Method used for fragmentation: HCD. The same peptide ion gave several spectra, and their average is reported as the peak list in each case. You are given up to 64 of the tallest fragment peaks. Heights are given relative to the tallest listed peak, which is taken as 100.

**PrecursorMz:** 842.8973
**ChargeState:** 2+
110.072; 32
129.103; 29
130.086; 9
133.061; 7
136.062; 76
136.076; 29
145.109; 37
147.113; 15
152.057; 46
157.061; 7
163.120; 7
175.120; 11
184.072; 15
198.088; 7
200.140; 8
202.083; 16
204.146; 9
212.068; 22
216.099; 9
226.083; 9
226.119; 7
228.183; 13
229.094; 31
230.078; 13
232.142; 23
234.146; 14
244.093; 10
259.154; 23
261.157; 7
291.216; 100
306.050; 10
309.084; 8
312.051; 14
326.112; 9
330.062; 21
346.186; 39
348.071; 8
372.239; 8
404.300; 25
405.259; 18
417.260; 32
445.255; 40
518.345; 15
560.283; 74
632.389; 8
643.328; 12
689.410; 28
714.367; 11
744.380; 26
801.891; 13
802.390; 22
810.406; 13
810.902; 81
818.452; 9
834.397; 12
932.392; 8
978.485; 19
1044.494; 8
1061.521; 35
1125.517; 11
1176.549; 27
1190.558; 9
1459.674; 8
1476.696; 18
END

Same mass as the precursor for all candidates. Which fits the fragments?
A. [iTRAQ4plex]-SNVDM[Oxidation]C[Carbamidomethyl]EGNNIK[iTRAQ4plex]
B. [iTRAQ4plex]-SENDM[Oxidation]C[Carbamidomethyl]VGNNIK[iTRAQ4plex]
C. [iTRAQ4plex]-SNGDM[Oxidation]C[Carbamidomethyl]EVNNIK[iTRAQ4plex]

Option A: [iTRAQ4plex]-SNVDM[Oxidation]C[Carbamidomethyl]EGNNIK[iTRAQ4plex]. Count of matched b and y ions: 12 for A, 6 for B and 6 for C.

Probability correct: 0.99
Fragment assignments:
mz,ion
291.216,y1
810.902,precursor-CH4SO²⁺
560.283,b4
445.255,b3
346.186,b2
145.109,whole tag
1061.521,y8-CH4SO
417.260,a3
689.410,y5
1176.549,y9-CH4SO
404.300,y2
232.142,b1
978.485,y7
518.345,y3
643.328,b5-CH4SO
1125.517,y8
818.452,y6
204.146,a1
632.389,y4
932.392,b7-CH4SO